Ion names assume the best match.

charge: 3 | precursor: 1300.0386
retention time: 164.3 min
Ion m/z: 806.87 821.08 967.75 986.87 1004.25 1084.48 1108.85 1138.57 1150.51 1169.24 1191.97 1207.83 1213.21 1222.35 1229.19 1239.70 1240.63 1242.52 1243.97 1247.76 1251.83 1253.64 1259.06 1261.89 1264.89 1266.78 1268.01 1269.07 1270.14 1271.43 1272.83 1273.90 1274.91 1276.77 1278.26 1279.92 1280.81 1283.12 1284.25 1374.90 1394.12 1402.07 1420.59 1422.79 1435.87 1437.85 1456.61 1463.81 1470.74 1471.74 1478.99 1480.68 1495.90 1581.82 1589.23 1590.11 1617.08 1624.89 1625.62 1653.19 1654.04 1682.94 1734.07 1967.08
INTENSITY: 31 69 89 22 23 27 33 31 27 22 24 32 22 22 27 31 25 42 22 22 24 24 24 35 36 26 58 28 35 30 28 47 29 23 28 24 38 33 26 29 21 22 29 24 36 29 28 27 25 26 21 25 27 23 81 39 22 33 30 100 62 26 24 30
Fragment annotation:
m/z 1138.57: y7+
m/z 1239.70: y8+ +T
m/z 1480.68: y10+ +QL
m/z 1581.82: y11+ +T
m/z 1682.94: y12+ +T
m/z 1420.59: y22++
m/z 806.87: b12++
m/z 1108.85: b17++
m/z 1273.90: b20++ +TTQ
m/z 1437.85: b23++ +LTN
m/z 1463.81: y10-NH3+
m/z 1253.64: b9-H2O+
m/z 1264.89: b20-H2O++
Match: (+304.21)-QPTELDALVFGHLYTILTTQLTNDELSEK(+304.21) - very likely
Mods: a TMTpro tag on the N-terminus and a TMTpro tag on K29
Elemental formula: C163[13C]14H283N37[15N]4O56
Explained intensity: 19%
From protein: Metaxin-2 (MTX2, O75431)
Observed mass: 3897.094 Da

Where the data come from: Species: Homo sapiens. Sample details: strain: HEK293T; material: cultured cells; extract: AHA-labelled newly synthesized proteins, streptavidin enrichment. Digestion: trypsin. Data were collected with CID fragmentation on Orbitrap Fusion Lumos. MS2 resolution: low (0.5 m/z tolerance).